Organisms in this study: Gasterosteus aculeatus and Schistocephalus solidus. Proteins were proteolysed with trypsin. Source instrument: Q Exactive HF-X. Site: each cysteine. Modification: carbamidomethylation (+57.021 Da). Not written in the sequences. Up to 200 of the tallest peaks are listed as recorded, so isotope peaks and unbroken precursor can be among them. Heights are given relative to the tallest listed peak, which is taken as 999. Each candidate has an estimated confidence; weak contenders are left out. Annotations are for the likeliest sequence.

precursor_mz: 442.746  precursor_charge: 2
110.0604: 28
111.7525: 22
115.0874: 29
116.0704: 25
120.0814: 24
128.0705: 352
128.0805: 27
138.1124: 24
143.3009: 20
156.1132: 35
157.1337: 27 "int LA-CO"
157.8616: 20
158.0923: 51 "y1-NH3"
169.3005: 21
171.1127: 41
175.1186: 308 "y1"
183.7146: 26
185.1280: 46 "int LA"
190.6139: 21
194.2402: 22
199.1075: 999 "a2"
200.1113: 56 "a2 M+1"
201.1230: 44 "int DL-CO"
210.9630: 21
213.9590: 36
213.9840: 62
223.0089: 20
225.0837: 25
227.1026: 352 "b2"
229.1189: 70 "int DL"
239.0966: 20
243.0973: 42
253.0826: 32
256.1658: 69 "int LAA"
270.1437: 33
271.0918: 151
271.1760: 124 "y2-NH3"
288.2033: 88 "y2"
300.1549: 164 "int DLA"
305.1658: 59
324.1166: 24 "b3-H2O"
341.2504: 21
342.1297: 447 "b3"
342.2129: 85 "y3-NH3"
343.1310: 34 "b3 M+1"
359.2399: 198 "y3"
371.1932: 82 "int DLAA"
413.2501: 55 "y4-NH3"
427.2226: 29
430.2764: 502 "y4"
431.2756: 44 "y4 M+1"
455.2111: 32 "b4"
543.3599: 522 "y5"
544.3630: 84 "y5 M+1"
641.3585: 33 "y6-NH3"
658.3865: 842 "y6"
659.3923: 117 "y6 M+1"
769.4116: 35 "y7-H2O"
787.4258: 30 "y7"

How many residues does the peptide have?
Residues: 8.

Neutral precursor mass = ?
Computed: 883.477 Da. Method: (m/z − 1.00728) × 2.

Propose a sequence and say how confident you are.
[Delta:H(2)C(2)]-AEDLAALR
Conf.: 85%
Alternatives: other, probability 15%

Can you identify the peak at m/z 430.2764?
The peak at m/z 430.2764 is assigned to y4, which represents the last 4 residues (AALR), charge 1+.

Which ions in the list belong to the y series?
y1, y2, y3, y4, y5, y6 and y7.